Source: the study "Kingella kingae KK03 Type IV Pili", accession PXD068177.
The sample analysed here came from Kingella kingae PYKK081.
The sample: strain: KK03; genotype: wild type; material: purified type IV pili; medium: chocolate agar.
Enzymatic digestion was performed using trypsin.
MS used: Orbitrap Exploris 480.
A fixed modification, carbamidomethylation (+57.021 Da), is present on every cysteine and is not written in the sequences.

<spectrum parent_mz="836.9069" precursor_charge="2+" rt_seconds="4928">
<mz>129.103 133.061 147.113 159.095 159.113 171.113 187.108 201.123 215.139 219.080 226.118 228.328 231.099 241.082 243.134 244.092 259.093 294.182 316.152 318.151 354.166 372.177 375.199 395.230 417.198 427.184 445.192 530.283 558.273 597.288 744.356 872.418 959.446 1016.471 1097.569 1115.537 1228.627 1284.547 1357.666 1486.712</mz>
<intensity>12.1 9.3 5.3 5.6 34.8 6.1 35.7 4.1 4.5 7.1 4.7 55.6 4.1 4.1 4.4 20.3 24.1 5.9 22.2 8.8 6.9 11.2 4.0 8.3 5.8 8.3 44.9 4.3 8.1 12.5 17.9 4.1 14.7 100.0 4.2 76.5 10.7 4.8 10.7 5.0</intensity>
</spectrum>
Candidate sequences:
1. SVEEIVGSQFSDTFK (99%)
PTMs: none | Formula: C74H113N17O27 | Precursor error: +0.0 ppm | Measured neutral mass: 1671.799 Da
Annotated peaks: {"y1-H2O": 129.103, "y1": 147.113, "a2": 159.113, "b2": 187.108, "internal-EI-CO": 215.139, "internal-EE-CO": 231.099, "internal-EE-H2O": 241.082, "internal-EI": 243.134, "internal-EE": 259.093, "y2": 294.182, "b3": 316.152, "internal-EEI-H2O": 354.166, "internal-EEI": 372.177, "y3": 395.230, "a4": 417.198, "b4-H2O": 427.184, "b4": 445.192, "a5": 530.283, "b5": 558.273, "y5": 597.288, "y6": 744.356, "y7": 872.418, "y8": 959.446, "y9": 1016.471, "y10": 1115.537, "y11": 1228.627, "y12": 1357.666, "y13": 1486.712}